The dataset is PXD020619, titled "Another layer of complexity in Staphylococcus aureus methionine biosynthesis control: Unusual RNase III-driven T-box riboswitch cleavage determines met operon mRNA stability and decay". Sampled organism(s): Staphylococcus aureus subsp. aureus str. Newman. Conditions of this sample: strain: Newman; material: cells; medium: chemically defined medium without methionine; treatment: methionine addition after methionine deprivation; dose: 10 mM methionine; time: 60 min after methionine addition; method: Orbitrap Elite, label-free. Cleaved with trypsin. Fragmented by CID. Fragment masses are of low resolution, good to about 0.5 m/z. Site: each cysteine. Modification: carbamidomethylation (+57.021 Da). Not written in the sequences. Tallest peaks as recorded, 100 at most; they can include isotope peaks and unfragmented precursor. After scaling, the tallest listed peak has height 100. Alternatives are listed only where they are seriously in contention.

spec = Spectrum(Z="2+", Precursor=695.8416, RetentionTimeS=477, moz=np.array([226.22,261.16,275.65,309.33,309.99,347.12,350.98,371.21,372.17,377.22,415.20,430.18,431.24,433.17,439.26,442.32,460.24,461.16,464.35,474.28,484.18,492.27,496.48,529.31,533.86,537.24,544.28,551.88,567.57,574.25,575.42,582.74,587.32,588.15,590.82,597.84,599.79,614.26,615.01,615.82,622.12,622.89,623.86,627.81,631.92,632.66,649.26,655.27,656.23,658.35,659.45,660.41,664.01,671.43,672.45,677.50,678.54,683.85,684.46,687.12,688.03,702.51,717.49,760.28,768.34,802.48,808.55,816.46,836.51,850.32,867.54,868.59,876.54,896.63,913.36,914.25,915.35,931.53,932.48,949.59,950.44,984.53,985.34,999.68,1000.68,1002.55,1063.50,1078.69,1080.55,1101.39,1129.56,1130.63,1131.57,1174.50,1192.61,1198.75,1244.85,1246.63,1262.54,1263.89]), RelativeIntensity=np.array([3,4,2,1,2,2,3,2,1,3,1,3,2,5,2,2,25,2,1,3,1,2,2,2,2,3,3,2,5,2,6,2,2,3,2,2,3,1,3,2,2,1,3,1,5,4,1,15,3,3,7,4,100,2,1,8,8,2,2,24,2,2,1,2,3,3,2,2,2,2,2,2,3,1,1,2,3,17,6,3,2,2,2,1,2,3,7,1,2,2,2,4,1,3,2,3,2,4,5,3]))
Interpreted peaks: 261.16 y2 | 460.24 y4 | 575.42 y5 | 802.48 y7 | 949.59 y8 | 1063.50 y9 | 1262.54 y11 | 816.46 b7 | 931.53 b8 | 1002.55 b9 | 1130.63 b10 | 1174.50 y10-NH3 | 687.12 p-H2O²⁺ | 461.16 y4+i | 950.44 y8+i | 1131.57 b10+i
Possible identities: {"KAQNM[Oxidation]INDAQNK": 0.99}
Chemical formula: C55H95N19O21S
Precursor mass error: +1.1 ppm
Matched intensity: 26%
Precursor neutral mass: 1389.669 Da
Residues whose order the peaks leave open: A2-Q3, I6-N7, N11-K12